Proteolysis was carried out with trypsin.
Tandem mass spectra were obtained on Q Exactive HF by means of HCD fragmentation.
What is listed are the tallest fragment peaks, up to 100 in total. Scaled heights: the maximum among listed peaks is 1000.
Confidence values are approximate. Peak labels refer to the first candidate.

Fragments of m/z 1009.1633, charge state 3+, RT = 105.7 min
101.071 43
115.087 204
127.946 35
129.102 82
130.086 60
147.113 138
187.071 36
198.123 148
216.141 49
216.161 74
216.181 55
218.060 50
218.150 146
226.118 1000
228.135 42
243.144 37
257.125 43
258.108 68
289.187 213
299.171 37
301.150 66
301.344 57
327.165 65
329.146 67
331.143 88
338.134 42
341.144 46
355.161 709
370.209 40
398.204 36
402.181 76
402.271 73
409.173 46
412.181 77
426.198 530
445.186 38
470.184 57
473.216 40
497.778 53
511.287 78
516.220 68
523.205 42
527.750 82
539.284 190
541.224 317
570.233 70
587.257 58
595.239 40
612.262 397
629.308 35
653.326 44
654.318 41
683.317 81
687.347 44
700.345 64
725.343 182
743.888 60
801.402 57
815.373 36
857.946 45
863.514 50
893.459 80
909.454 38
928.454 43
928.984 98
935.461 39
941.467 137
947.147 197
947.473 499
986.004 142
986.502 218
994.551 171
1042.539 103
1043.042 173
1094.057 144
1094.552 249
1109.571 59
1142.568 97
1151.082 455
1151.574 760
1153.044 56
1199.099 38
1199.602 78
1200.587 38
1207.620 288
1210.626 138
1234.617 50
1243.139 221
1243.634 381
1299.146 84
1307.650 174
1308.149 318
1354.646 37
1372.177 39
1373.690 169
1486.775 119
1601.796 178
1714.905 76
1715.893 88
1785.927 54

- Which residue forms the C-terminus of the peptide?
  K, that is, lysine.

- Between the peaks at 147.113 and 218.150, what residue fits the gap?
  It works out to 71.037, which fits alanine (A) (residue mass 71.037).

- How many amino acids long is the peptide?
  Residues: 28.

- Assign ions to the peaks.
  147.113 (y1 +K), 218.150 (y2 +A), 289.187 (y3 +A), 402.271 (y4 +I), 863.514 (y8), 994.551 (y9 +M), 497.778 (y9^2+), 1109.571 (y10 +D), 1210.626 (y11 +T), 1373.690 (y12 +Y), 687.347 (y12^2+), 1486.775 (y13 +I), 743.888 (y13^2+), 1601.796 (y14 +D), 801.402 (y14^2+), 857.946 (y15^2+ +I), 1785.927 (y16 +A), 893.459 (y16^2+), 928.984 (y17^2+ +A), 986.004 (y18^2+ +N), 1042.539 (y19^2+ +L), 1094.057 (y20^2+ +C), 1151.082 (y21^2+ +N), 1207.620 (y22^2+ +I), 1243.139 (y23^2+ +A), 1307.650 (y24^2+ +E), 947.147 (y26^3+ +PQ), 187.071 (b2 +AD), 412.181 (b4 +PQ), 541.224 (b5 +E), 612.262 (b6 +A), 725.343 (b7 +I), 129.102 (y1-H2O), 130.086 (y1-NH3), 1142.568 (y21-NH3^2+), 1199.099 (y22-NH3^2+), 1234.617 (y23-NH3^2+), 1299.146 (y24-NH3^2+), 595.239 (b6-NH3), 257.125 (int(NAA)), 299.171 (int(AIN)), 329.146 (int(QEA)), 331.143 (int(INC)), 341.144 (int(DPQ)), 355.161 (int(PQE)), 370.209 (int(LNAA)), 402.181 (int(AINC)), 426.198 (int(PQEA)), 445.186 (int(NCLN)), 539.284 (int(PQEAI)), 653.326 (int(PQEAIN)), 101.071 (imm. Q), 986.502 (y18^2+ 13C), 1043.042 (y19^2+ 13C), 1094.552 (y20^2+ 13C), 1151.574 (y21^2+ 13C), 1199.602 (y22-NH3^2+ 13C), 1243.634 (y23^2+ 13C), 1308.149 (y24^2+ 13C)

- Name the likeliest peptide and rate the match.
  ADPQEAINCLNAAIDIYTDMGRFTIAAK - secure, 99%